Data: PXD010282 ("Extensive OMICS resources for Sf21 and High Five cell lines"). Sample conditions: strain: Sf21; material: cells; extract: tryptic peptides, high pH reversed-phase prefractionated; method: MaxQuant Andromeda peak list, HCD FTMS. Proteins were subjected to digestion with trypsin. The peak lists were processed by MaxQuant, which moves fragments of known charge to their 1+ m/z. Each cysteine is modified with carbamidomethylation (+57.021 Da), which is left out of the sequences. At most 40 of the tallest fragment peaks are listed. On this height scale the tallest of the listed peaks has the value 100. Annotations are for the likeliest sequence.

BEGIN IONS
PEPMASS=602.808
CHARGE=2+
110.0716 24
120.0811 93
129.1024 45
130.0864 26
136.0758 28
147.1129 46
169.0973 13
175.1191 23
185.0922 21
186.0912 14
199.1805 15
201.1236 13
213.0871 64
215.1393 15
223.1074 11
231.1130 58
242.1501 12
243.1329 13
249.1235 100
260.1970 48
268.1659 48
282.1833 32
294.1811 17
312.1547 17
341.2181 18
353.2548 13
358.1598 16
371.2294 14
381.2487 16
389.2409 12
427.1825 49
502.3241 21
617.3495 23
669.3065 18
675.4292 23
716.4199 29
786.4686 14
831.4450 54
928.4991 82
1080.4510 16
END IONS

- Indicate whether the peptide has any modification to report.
  Modifications to report: none.

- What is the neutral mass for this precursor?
  1203.601 Da, found by subtracting 1.00728 from the m/z and multiplying the difference by 2.

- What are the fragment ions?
  120.0811,imm(F)
129.1024,y(1)-18
130.0864,y(1)-17
147.1129,y(1)
185.0922,int(PD-28)
213.0871,int(PD)
215.1393,int(IE-28)
243.1329,int(IE)
249.1235,a(2)
260.1970,y(2)
312.1547,int(PDV)
358.1598,int(DIE)
371.2294,y(3)-18
389.2409,y(3)
427.1825,int(PDVD)
502.3241,y(4)
617.3495,y(5)
669.3065,int(PDVDIE)
716.4199,y(6)
831.4450,y(7)
928.4991,y(8)

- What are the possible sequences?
  EFPDVDIELK
Confidence: 0.99

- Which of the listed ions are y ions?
  y1, y2, y3, y4, y5, y6, y7 and y8.